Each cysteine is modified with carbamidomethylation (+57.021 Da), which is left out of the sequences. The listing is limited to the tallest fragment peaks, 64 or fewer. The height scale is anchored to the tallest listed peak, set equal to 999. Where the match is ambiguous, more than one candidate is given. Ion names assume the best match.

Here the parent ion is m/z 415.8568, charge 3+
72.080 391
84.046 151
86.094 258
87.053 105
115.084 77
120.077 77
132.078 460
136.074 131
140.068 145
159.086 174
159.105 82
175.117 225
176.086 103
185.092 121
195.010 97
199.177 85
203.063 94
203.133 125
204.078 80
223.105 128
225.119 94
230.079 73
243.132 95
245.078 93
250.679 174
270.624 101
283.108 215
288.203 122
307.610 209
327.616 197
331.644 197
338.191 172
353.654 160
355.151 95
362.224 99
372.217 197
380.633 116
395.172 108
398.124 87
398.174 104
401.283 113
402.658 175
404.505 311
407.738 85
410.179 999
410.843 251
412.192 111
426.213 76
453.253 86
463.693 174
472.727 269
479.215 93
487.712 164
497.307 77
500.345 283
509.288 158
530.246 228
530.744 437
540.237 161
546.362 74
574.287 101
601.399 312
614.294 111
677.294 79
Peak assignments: 410.179 -> parent-17(3+), 472.727 -> y(7)(2+), 530.246 -> y(8)(2+), 175.117 -> y(1), 402.658 -> b(6)-17(2+), 540.237 -> y(4), 136.074 -> imm(Y), 412.192 -> b(3)-18, 270.624 -> y(4)(2+)
Leading candidate: WDKFEDSYR (confidence 0.95)
Modified residues: none; Matched intensity: 22%; Bond coverage: 4 of 8; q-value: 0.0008; Measured neutral mass: 1244.549 Da; Order not shown by the fragments: K3-E5, D6-Y8

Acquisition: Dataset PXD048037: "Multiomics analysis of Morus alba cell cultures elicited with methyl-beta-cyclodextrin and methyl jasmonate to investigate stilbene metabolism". The biological material was derived from Morus alba. Sample conditions: material: suspension culture cells; extract: total protein, phenol extraction, tryptic digest; time: 24 h. Protein cleavage by trypsin. Instrument = 6550 iFunnel Q-TOF LC/MS; fragmentation = CID.